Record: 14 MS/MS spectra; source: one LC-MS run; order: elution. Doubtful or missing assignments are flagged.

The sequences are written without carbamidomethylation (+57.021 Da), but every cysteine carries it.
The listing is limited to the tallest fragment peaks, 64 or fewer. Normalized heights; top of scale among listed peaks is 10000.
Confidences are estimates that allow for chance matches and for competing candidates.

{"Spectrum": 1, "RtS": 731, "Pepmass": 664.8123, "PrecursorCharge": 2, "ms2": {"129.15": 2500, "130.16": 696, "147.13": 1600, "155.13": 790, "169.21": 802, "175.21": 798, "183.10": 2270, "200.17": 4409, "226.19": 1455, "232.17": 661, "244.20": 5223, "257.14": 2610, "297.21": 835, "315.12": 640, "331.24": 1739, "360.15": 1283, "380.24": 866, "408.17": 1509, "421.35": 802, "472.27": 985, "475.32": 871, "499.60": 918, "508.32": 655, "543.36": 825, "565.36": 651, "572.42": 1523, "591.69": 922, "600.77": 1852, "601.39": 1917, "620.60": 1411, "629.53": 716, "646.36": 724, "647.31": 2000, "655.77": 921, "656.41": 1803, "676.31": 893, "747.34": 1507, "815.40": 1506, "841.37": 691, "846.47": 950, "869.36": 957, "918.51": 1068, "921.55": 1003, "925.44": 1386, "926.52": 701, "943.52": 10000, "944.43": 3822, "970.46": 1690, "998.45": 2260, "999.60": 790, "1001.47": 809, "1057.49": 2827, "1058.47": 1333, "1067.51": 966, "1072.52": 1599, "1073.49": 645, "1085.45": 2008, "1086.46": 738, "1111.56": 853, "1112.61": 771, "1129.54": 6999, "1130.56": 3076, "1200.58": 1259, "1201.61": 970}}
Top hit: AQGEPVAGHESPK with a sodium ion in place of a proton (+21.982 Da); the site is not settled [0.90]
From protein: Protein transport protein Sec31A (SEC31A, O94979)
Interpreted peaks:
- y1-H2O, 129.15
- y1, 147.13
- b2-NH3, 183.10
- b2, 200.17
- y2-H2O, 226.19
- y2, 244.20
- b3, 257.14
- y3, 331.24
- y9²⁺, 472.27
- b11²⁺, 543.36
- y5-H2O, 601.39
- y12²⁺, 629.53
- p-H2O²⁺, 655.77
- y6, 676.31
- y7, 747.34
- y8, 846.47
- y9-H2O, 925.44
- y9, 943.52
- y9 13C, 944.43
- a10, 970.46
- b10, 998.45
- b10 13C, 999.60
- a11, 1057.49
- b11-H2O, 1067.51
- y10, 1072.52
- y10 13C, 1073.49
- b11, 1085.45
- b11 13C, 1086.46
- y11-H2O, 1111.56
- y11, 1129.54
- y11 13C, 1130.56

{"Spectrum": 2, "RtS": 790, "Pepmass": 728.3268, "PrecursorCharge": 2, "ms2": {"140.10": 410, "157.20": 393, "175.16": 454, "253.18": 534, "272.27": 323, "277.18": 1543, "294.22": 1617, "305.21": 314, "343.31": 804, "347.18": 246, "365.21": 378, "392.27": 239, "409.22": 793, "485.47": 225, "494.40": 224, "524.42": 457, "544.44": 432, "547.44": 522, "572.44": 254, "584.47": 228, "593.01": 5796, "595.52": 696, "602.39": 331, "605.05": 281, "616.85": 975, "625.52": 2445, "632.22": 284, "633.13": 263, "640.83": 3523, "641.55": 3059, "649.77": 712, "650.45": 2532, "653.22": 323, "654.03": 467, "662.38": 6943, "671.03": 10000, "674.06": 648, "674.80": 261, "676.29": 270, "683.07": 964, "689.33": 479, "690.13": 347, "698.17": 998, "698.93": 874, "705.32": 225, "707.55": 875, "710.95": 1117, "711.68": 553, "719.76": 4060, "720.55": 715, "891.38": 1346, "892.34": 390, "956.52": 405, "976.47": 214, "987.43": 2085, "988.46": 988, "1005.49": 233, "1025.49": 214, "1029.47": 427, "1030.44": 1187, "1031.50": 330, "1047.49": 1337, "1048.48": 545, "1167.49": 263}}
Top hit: none found

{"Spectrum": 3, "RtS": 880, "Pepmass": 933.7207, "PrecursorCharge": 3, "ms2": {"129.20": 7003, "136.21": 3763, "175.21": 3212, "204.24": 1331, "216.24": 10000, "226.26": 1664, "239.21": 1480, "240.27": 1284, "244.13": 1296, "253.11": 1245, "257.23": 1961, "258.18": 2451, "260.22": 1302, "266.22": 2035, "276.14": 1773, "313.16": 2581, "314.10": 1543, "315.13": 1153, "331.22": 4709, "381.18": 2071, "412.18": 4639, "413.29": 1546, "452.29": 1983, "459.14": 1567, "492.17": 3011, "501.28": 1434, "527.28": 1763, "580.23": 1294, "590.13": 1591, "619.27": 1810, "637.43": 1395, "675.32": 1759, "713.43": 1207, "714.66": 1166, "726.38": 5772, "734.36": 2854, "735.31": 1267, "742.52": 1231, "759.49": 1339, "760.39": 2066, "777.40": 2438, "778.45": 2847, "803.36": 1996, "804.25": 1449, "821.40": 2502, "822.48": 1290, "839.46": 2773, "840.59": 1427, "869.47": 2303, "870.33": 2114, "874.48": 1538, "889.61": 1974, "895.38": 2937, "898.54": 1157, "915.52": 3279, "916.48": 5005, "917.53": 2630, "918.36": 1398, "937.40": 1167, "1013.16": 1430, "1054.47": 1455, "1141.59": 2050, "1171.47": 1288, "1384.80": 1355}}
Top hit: KSDGACDSPSS[+79.9663]DKENSSQIAQDHQK [0.40]; KSDGACDSPS[+79.9663]SDKENSSQIAQDHQK [0.40]; KSDGACDSPSSDKENS[+79.9663]SQIAQDHQK [0.05]; KSDGACDS[+79.9663]PSSDKENSSQIAQDHQK [0.05]
Positional isomers that this scan does not fully resolve.
From protein: Tyrosine-protein kinase BAZ1B (BAZ1B, Q9UIG0)
Interpreted peaks, taking the likeliest candidate:
- y1-H2O, 129.20
- b2, 216.24
- y2-H2O, 257.23
- y2-NH3, 258.18
- b3-H2O, 313.16
- b3, 331.22
- y3, 412.18
- y3 13C, 413.29
- y4, 527.28
- b6, 619.27
- y6, 726.38
- b7, 734.36
- b7 13C, 735.31
- b8-H2O, 803.36
- y7, 839.46
- y7 13C, 840.59
- y9, 1054.47
- y10, 1141.59
- y20²⁺, 1171.47
- y12, 1384.80

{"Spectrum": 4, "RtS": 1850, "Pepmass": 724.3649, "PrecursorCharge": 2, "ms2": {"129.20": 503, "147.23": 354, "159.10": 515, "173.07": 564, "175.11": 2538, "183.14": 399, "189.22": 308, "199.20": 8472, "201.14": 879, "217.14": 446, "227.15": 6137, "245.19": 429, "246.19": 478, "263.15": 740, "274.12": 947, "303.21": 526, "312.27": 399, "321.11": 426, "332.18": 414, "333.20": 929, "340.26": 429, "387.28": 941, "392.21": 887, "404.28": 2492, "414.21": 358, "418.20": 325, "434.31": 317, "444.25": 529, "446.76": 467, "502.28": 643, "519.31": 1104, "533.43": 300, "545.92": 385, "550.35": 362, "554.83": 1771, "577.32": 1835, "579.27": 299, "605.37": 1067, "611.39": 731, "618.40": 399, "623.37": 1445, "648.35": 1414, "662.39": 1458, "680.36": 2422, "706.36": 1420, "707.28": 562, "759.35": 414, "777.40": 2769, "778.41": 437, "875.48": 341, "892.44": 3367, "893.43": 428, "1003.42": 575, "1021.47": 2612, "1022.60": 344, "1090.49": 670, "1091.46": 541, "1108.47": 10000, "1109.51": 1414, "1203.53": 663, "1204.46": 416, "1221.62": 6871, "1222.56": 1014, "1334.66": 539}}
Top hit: LLLSEDEEDTKR [0.99]
Modified residues: none | Bond coverage: 11 of 11 | Order not shown by the fragments: none
Interpreted peaks:
- y1, 175.11
- a2, 199.20
- b2, 227.15
- y2, 303.21
- a3, 312.27
- b3, 340.26
- y3-NH3, 387.28
- y3, 404.28
- y7²⁺, 446.76
- y4, 519.31
- y9²⁺, 554.83
- y10²⁺, 611.39
- y5, 648.35
- y6-H2O, 759.35
- y6, 777.40
- y6 13C, 778.41
- y7-NH3, 875.48
- y7, 892.44
- y7 13C, 893.43
- y8-H2O, 1003.42
- y8, 1021.47
- y8 13C, 1022.60
- y9-H2O, 1090.49
- y9, 1108.47
- y9 13C, 1109.51
- y10-H2O, 1203.53
- y10, 1221.62
- y10 13C, 1222.56
- y11, 1334.66

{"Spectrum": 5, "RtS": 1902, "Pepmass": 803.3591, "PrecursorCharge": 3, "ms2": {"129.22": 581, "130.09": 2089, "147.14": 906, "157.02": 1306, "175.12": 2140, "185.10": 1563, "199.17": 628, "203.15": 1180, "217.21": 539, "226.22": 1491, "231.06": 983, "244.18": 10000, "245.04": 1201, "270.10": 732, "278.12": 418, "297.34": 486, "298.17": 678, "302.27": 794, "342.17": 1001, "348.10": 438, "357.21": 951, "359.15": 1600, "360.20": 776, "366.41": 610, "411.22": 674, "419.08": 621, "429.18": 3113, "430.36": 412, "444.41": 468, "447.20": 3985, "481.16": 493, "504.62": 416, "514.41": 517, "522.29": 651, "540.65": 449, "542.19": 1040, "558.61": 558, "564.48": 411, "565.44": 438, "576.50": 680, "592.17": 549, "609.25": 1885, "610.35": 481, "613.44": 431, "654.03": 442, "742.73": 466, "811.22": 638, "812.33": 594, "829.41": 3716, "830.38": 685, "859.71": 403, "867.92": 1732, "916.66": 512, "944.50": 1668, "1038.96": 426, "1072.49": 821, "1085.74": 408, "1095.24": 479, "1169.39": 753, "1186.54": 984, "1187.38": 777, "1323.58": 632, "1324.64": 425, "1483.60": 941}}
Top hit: TETQTMHQKPM[+15.9949]TDNARQ[+0.9840]MSR [0.15]; TETQTMHQKPM[+15.9949]TDN[+0.9840]ARQMSR [0.10]
Positional isomers that this scan does not fully resolve.
Interpreted peaks, taking the likeliest candidate:
- y1-H2O, 157.02
- y1, 175.12
- a2, 203.15
- b2, 231.06
- y2-H2O, 244.18
- y4, 522.29
- b7, 829.41
- y17²⁺, 1038.96
- y11, 1323.58
- y11 13C, 1324.64

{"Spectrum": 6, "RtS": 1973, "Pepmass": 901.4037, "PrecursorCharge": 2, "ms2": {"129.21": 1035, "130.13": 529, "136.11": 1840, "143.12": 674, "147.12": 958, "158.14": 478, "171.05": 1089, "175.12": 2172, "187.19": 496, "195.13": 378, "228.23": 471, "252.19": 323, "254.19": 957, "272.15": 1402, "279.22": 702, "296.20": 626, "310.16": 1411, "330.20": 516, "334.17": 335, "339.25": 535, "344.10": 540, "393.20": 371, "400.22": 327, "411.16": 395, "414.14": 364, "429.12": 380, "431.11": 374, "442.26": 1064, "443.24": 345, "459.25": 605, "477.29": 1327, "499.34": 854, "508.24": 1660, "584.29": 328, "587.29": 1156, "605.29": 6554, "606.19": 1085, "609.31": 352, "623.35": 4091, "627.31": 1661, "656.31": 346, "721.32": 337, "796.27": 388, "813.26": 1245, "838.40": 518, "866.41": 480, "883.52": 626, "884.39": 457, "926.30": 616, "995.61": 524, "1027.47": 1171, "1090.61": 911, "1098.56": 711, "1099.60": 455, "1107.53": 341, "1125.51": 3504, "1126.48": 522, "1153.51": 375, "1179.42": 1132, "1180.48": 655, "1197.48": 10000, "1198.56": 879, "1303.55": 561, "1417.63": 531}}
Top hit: VATLNSEEESDPPTYK with a sodium ion in place of a proton (+21.982 Da) (unlocalised) [0.90]
From protein: Vigilin (HDLBP, Q00341)
Interpreted peaks:
- y1-H2O, 129.21
- immonium Y, 136.11
- a2, 143.12
- y1, 147.12
- b2, 171.05
- b3-H2O, 254.19
- b3, 272.15
- y2, 310.16
- y3-H2O, 393.20
- y3, 411.16
- b5, 499.34
- y4, 508.24
- y5-H2O, 587.29
- y5, 605.29
- y5 13C, 606.19
- b11-H2O, 1179.42
- b11, 1197.48
- b11 13C, 1198.56
- y11, 1303.55
- y12, 1417.63

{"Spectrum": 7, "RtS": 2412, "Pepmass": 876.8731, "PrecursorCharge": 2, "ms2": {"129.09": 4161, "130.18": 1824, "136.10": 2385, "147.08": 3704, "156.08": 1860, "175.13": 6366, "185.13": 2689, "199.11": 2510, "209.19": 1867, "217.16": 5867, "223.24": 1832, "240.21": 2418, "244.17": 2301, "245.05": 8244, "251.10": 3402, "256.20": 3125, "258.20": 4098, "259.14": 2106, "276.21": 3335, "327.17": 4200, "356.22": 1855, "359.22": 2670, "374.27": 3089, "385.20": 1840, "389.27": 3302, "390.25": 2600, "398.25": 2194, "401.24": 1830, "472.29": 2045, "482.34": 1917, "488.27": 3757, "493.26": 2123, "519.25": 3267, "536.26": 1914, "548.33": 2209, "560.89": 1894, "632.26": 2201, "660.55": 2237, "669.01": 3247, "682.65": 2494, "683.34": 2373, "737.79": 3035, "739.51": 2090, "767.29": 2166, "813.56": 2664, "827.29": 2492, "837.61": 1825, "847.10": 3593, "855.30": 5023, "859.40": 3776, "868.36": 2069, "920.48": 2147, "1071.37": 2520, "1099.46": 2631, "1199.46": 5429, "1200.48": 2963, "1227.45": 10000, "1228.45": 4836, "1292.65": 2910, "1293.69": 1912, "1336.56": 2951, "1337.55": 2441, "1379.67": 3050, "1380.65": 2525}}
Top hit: no confident match

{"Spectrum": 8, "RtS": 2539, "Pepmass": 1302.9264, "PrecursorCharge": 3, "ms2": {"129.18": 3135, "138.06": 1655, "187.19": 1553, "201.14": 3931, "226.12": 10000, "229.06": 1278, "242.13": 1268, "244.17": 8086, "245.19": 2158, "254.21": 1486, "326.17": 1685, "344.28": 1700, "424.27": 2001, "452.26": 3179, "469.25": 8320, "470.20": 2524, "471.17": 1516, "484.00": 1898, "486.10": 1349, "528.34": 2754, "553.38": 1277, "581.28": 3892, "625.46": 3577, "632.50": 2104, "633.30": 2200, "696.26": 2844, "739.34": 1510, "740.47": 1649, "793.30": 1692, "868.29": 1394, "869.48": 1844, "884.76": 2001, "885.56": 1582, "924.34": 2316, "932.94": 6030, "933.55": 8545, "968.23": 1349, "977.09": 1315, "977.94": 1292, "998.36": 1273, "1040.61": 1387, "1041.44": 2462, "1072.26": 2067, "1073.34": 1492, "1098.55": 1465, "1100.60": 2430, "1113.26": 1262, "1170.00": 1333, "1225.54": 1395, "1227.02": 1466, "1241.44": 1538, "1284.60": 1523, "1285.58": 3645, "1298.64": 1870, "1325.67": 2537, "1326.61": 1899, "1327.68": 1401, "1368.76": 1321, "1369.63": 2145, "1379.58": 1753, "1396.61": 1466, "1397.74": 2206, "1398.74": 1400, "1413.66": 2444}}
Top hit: DLDENEVERPEEENASANPPSGIEDETAENGVPKPK as its M+1 isotope [0.45]; DLDENEVERPEEENASANPPSGIEDETAEN[+0.9840]GVPKPK [0.20]; DLDENEVERPEEENASAN[+0.9840]PPSGIEDETAENGVPKPK [0.10]
Interpreted peaks, taking the likeliest candidate:
- y1-H2O, 129.18
- a2, 201.14
- y2-H2O, 226.12
- b2, 229.06
- y2, 244.17
- b3-H2O, 326.17
- b3, 344.28
- y4-NH3, 452.26
- y4, 469.25
- y4 13C, 470.20
- y6, 625.46
- y7, 739.34
- y8, 868.29
- y18²⁺, 932.94
- y10, 1040.61
- b9, 1100.60
- y12, 1284.60
- a11, 1298.64
- y13-NH3, 1396.61
- y13, 1413.66

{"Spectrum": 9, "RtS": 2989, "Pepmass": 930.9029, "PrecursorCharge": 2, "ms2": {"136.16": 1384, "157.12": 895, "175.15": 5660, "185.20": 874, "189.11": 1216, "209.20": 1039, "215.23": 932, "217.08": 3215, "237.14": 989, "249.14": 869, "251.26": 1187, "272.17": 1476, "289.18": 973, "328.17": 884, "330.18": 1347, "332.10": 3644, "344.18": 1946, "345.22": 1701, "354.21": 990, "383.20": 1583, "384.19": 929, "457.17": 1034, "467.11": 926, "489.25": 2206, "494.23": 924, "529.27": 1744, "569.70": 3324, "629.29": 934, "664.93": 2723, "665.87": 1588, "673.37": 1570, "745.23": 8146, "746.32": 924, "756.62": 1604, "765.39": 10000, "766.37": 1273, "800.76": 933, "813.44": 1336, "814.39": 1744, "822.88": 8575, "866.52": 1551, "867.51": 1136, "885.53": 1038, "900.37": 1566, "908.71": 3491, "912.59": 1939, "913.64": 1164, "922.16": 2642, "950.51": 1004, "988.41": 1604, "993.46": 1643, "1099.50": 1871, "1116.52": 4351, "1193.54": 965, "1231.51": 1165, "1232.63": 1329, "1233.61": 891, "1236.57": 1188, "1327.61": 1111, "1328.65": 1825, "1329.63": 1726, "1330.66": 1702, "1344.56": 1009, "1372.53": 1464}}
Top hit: TDDYLDQPCLETVNR with a sodium ion in place of a proton (+21.982 Da) (unlocalised) [0.90]
From protein: Rab GDP dissociation inhibitor alpha (GDI1, P31150)
Interpreted peaks:
- immonium Y, 136.16
- y1-H2O, 157.12
- y1, 175.15
- a2, 189.11
- b2, 217.08
- y2, 289.18
- b3, 354.21
- y4, 489.25
- b6, 745.23
- b6 13C, 746.32
- y13²⁺, 822.88
- p-H2O²⁺, 922.16
- y8, 988.41
- y9-NH3, 1099.50
- y9, 1116.52
- y10, 1231.51
- y11-NH3, 1327.61
- y11, 1344.56
- b11, 1372.53

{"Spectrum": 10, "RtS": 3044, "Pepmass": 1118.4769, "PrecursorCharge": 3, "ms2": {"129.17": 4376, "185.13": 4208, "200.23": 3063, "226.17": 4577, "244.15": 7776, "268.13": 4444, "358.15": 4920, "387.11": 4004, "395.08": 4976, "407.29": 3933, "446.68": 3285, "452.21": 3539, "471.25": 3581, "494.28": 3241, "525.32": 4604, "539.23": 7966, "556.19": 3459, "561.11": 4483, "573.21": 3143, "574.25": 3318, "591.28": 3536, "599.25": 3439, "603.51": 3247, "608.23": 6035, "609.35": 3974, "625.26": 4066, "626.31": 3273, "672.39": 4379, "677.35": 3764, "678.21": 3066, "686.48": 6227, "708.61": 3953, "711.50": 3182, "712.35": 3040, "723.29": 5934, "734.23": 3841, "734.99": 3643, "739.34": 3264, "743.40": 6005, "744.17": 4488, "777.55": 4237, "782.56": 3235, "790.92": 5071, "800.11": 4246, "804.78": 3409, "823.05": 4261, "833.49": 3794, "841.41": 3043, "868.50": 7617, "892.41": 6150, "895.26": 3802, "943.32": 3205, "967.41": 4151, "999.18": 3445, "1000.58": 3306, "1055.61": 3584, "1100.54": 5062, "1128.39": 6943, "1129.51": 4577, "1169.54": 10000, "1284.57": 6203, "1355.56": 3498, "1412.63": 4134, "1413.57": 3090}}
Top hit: SKEGHSLEMENENLVEN[+0.9840]GADSDEDDNSFLK [0.85]; SKEGHSLEMENEN[+0.9840]LVENGADSDEDDNSFLK [0.05]
Positional isomers that this scan does not fully resolve.
Modified residues: deamidation on N17 | Bond coverage: 16 of 29 | From protein: LIM domain and actin-binding protein 1 (LIMA1, Q9UHB6) | Order not shown by the fragments: S1-H5, S6-L7, M9-E10, N11-E12, V15-N17, S21-D22, E23-D24, F28-K30
Interpreted peaks, taking the likeliest candidate:
- y3, 407.29
- y4, 494.28
- b5, 539.23
- y5, 608.23
- b12²⁺, 686.48
- y6, 723.29
- b7, 739.34
- b13²⁺, 743.40
- b14²⁺, 800.11
- b8, 868.50
- y8, 967.41
- b10, 1128.39
- b10 13C, 1129.51
- y10, 1169.54
- y11, 1284.57
- y12, 1355.56
- y13, 1412.63
- y13 13C, 1413.57

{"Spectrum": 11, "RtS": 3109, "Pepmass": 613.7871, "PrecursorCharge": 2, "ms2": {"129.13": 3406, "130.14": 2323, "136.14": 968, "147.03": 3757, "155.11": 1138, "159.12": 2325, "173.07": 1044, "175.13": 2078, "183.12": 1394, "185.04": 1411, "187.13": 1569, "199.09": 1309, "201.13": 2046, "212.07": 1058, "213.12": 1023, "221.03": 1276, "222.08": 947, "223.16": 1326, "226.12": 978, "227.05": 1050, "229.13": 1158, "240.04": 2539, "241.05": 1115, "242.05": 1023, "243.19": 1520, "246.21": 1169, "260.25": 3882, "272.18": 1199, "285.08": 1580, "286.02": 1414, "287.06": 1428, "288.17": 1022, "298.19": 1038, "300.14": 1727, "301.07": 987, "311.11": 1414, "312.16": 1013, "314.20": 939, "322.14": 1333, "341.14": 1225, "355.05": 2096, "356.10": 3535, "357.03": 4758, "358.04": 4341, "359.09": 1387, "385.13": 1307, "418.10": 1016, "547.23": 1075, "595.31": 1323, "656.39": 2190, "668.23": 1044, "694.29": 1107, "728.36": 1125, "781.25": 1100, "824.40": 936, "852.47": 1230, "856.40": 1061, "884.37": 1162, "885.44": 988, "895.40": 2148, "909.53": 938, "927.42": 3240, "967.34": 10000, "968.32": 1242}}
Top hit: DAIAQAEMDLK with a sodium ion in place of a proton (+21.982 Da); the site is not settled [0.90]
From protein: Calcium uniporter protein, mitochondrial (MCU, Q8NE86)
Interpreted peaks:
- y1-H2O, 129.13
- y1, 147.03
- a2, 159.12
- b2, 187.13
- y2-NH3, 243.19
- y2, 260.25
- a3, 272.18
- b3, 300.14
- y6, 728.36
- b8, 852.47
- y7, 856.40
- y8, 927.42
- b9, 967.34
- b9 13C, 968.32

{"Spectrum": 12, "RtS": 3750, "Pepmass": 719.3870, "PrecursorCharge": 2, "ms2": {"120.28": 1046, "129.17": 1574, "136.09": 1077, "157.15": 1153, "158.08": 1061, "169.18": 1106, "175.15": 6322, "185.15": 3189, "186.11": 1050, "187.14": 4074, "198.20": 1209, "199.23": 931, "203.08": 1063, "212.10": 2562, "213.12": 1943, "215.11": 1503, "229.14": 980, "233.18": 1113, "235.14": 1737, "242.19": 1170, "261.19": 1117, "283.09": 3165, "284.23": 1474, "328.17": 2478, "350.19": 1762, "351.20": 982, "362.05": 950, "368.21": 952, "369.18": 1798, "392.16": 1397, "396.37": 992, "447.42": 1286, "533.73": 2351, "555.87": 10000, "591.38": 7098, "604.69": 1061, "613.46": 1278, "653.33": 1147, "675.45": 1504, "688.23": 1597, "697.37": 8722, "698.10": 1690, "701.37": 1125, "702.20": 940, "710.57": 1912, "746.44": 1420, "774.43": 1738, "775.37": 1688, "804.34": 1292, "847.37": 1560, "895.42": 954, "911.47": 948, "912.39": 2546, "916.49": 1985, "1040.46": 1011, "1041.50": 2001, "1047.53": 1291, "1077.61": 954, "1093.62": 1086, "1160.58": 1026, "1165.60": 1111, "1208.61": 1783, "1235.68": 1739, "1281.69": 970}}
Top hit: VLDFVTPTPLGTR with a sodium ion in place of a proton (+21.982 Da); the site is not settled [0.15]; QTALKAAQQHWR [0.15]
The fragments do not clearly separate these candidates.
Interpreted peaks, taking the likeliest candidate:
- immonium F, 120.28
- y1-H2O, 157.15
- y1, 175.15
- a2, 185.15
- b3, 350.19
- y11²⁺, 613.46
- b6, 697.37
- p-H2O²⁺, 710.57
- b8, 895.42
- y11-NH3, 1208.61

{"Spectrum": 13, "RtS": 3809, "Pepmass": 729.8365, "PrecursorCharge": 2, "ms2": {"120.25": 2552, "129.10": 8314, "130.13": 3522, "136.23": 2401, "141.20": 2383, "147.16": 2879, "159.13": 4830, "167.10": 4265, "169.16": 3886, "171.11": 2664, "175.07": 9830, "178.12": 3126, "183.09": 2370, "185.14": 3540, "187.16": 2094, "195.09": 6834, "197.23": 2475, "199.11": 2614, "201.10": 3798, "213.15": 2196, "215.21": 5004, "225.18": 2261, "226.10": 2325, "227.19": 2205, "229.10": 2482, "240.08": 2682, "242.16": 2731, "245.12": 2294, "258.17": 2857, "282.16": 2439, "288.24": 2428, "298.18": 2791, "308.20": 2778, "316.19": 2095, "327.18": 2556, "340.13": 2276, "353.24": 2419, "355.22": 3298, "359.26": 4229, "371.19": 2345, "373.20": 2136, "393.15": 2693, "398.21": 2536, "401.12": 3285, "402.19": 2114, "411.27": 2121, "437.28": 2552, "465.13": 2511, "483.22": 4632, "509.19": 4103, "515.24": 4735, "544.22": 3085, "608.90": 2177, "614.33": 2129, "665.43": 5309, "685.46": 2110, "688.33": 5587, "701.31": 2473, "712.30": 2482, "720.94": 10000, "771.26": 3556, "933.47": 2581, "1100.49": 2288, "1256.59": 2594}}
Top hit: EIEDFDSLEALR with a sodium ion in place of a proton (+21.982 Da) (unlocalised) [0.90]
From protein: Ran GTPase-activating protein 1 (RANGAP1, P46060)
Interpreted peaks:
- y1, 175.07
- a2, 215.21
- b2-H2O, 225.18
- b2-NH3, 226.10
- y2, 288.24
- y3, 359.26
- b4, 509.19
- y10²⁺, 608.90
- y11²⁺, 665.43
- y6, 688.33
- p-H2O²⁺, 720.94
- b6, 771.26
- y8-NH3, 933.47
- b9, 1100.49
- a11, 1256.59

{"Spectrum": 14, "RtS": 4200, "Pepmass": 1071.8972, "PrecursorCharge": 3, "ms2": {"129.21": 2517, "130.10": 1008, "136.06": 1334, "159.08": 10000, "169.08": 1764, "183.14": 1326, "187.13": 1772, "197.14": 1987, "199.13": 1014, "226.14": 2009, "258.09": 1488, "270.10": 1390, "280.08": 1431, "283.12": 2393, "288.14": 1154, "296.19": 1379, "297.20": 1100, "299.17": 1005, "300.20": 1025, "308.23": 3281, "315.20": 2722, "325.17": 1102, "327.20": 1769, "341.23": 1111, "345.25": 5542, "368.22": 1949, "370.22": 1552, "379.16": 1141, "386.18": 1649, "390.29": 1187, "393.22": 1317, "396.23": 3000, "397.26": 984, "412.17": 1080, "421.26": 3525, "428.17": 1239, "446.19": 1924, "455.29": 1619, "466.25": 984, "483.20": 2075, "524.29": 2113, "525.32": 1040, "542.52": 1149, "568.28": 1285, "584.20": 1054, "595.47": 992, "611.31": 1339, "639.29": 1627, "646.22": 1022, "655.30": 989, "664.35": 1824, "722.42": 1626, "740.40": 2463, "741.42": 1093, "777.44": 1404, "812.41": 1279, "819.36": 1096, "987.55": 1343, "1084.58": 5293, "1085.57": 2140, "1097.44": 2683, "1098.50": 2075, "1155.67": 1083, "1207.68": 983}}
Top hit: GAWASEAYSPQGLKPVVSTEAPPIIFATPTK [0.90]
Modified residues: none | Bond coverage: 9 of 30 | From protein: Cytochrome c oxidase subunit 7A2-like, mitochondrial (COX7A2L, O14548) | Order not shown by the fragments: G1-W3, S5-E20, P23-I24, F26-A27, P29-K31
Interpreted peaks:
- b2 or y1-H2O, 129.21
- immonium Y, 136.06
- immonium W, 159.08
- b3, 315.20
- y3-H2O, 327.20
- y3, 345.25
- b4-H2O, 368.22
- b4, 386.18
- y4-H2O, 428.17
- y4, 446.19
- b5-H2O, 455.29
- b6-H2O, 584.20
- b7-H2O, 655.30
- y6, 664.35
- y7, 777.44
- y9, 987.55
- y10, 1084.58
- y10 13C, 1085.57
- y11, 1155.67

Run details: The biological material was derived from Homo sapiens. Cells lysed in T-PER with sonication, FASP trypsin digestion, high-pH reversed-phase tip fractionation into six fractions; nanoLC C18 80-min gradient on Orbitrap Fusion Lumos, DDA with HCD and ion-trap MS2. Recorded for this sample: run type: fraction series; strain: HCCLM3; material: cultured cells; health: hepatocellular carcinoma; medium: DMEM with 10% fetal bovine serum; extract: whole-cell lysate tryptic peptides, high-pH reversed-phase fractionated; fraction: 1. Enzyme used for proteolysis: trypsin. The peptide ions were fragmented by HCD. The fragment scans are low resolution (about ±0.5 m/z).